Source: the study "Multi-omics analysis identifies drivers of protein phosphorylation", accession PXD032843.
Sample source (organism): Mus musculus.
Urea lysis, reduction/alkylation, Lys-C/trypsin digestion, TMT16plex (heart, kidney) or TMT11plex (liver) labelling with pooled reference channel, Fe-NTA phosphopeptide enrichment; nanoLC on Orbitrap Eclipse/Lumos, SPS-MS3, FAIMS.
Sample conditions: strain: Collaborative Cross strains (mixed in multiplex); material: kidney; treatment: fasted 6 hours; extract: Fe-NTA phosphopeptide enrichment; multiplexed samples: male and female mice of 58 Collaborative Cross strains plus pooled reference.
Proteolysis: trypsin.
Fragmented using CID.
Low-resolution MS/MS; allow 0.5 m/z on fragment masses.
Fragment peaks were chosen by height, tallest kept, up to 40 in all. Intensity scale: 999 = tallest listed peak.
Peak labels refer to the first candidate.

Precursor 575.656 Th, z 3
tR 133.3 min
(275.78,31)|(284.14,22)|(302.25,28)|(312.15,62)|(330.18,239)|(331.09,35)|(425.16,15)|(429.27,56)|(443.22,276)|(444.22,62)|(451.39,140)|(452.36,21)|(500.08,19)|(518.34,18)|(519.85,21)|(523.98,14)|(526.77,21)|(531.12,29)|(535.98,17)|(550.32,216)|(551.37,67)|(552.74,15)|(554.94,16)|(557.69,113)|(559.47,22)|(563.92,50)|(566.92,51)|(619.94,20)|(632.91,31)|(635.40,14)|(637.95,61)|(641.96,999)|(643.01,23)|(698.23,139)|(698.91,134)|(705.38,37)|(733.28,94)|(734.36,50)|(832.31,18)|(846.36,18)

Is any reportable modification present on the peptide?
Yes, acetylation on the N-terminus, phosphorylation on T7 and a TMTpro tag on K12.

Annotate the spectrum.
y2^2+ = 275.78, a3 = 302.25, b3-H2O = 312.15, b3 = 330.18, y5^2+ = 429.27, b4 = 443.22, b4 isotope = 444.22, y1 = 451.39, y1 isotope = 452.36, y6^2+ = 519.85, y2 = 550.32, y2 isotope = 551.37, b11^2+ = 637.95, y8^2+ = 641.96, y9^2+ = 698.23

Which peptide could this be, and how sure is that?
{"[+42.0106]-SSILPFT[+79.9663]PPIVK[+304.2071]": "secure"}

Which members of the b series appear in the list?
b3, b4 and b11.

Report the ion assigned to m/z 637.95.
That's b11^2+ at m/z 637.95, in other words the first 11 residues (SSILPFTPPIV), charge 2+.

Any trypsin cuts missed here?
Count: 0.

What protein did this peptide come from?
Mothers against decapentaplegic homolog 3 (Smad3, Q8BUN5), residues 2 to 13.